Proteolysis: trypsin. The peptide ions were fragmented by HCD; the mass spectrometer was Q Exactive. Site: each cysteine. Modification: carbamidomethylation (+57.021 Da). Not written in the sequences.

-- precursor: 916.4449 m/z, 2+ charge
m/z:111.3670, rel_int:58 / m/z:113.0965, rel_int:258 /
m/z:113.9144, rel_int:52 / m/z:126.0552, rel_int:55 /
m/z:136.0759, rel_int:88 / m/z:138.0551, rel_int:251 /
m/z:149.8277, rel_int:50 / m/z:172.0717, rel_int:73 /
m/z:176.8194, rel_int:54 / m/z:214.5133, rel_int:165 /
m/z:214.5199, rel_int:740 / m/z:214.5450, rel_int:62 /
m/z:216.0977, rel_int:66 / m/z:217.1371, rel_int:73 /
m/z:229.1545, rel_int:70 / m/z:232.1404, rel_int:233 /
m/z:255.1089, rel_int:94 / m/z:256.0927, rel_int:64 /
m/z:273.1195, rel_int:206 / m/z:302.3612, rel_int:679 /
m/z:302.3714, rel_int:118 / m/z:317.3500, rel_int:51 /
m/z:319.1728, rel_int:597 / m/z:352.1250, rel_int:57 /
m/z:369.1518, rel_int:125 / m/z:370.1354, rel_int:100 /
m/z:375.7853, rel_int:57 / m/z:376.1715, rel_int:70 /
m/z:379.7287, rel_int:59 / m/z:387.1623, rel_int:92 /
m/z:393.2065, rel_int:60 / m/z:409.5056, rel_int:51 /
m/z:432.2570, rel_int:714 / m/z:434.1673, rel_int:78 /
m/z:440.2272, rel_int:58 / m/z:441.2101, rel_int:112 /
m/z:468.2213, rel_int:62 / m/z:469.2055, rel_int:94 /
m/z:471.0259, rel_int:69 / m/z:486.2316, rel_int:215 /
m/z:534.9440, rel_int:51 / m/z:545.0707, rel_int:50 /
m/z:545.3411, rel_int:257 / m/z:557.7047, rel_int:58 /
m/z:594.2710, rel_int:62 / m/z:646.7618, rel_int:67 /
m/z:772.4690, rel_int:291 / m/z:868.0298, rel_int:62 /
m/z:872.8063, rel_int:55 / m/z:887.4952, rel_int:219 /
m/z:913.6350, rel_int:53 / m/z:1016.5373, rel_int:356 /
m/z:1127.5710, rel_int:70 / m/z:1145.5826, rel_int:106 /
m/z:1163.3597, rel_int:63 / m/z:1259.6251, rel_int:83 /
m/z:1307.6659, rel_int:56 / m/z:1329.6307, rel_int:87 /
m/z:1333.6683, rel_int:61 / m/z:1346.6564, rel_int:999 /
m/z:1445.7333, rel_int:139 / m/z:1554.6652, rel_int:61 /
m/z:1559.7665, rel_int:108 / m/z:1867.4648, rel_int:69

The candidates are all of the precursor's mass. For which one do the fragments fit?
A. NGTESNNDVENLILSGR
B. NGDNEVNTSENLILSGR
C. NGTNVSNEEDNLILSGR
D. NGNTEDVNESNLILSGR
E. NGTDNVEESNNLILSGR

Answer C: NGTNVSNEEDNLILSGR. Matching b and y ions: 8 for A, 6 for B, 16 for C, 8 for D and 8 for E.

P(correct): 0.99
Explained peaks: 172.0717 = b2, 216.0977 = internal TN, 232.1404 = y2, 255.1089 = b3-H2O, 256.0927 = b3-NH3, 273.1195 = b3, 319.1728 = y3, 369.1518 = b4-H2O, 370.1354 = b4-NH3, 387.1623 = b4, 432.2570 = y4, 468.2213 = b5-H2O, 469.2055 = b5-NH3, 486.2316 = b5, 545.3411 = y5, 772.4690 = y7, 887.4952 = y8, 1016.5373 = y9, 1127.5710 = y10-H2O, 1145.5826 = y10, 1259.6251 = y11, 1329.6307 = y12-NH3, 1346.6564 = y12, 1445.7333 = y13, 1559.7665 = y14